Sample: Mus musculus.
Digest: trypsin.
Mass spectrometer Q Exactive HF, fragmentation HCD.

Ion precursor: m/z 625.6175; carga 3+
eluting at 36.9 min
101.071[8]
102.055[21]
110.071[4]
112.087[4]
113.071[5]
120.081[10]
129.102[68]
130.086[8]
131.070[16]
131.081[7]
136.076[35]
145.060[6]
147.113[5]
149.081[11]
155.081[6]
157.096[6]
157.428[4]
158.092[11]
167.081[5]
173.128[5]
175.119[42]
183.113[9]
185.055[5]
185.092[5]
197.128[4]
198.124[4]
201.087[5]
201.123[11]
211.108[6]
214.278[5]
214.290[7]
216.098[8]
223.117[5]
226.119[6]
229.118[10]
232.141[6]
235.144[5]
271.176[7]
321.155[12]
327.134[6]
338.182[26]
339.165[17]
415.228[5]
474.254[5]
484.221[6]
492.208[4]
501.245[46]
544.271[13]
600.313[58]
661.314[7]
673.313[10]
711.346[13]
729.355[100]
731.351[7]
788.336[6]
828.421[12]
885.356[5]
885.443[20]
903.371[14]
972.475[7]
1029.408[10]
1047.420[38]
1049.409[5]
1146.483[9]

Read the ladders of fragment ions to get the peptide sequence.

With m/z 625.6175 and charge 3+, the precursor has a neutral mass of 1873.831 Da.

For the y series, read from the C-terminus and start from water plus a proton (19.018):
y1 175.119: +156.101 = R
y2 338.182: +163.063 = Y
y3 501.245: +163.063 = Y
y4 600.313: +99.068 = V
y5 729.355: +129.042 = E
y6 828.421: +99.066 = V
y7 885.443: +57.022 = G
y8 972.475: +87.032 = S
Remainder from the last y ion to MH+: 902.36 = a gap of unknown composition

Start at 1.007 (a proton) and follow the b series from the N-terminus:
b? 415.228: +414.221 = a gap of unknown composition
b? 544.271: +129.043 = E
b? 673.313: +129.042 = E
b? 788.336: +115.023 = D
b? 903.371: +115.035 = D
b? 1047.420: +144.049 = maybe G + S; order not shown
b? 1146.483: +99.063 = V

Together the steps give <414.221>EEDDSGVEVYYR, with each open stretch written as its mass.

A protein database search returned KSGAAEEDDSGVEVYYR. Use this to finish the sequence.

414.221 Da is KSGAA, whose residues add up to 414.223.
Calculated mass 1873.833 Da; observed 1873.831 Da.

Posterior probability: 0.99
Matched peaks: 102.055 (imm E); 112.087 (imm R-NH3); 129.102 (int GV-CO); 136.076 (imm Y); 145.060 (int SG); 157.096 (int GV); 158.092 (y1-NH3); 175.119 (y1); 198.124 (b2-H2O); 201.087 (int AE); 201.123 (int VE-CO); 211.108 (int VE-H2O); 216.098 (int SGA); 229.118 (int VE); 321.155 (y2-NH3); 327.134 (int YY); 338.182 (y2); 415.228 (b5); 484.221 (y3-NH3); 501.245 (y3); 544.271 (b6); 600.313 (y4); 673.313 (b7); 711.346 (y5-H2O); 729.355 (y5); 788.336 (b8); 828.421 (y6); 885.356 (b9-H2O); 885.443 (y7); 903.371 (b9); 972.475 (y8); 1029.408 (b11-H2O); 1047.420 (b11); 1146.483 (b12)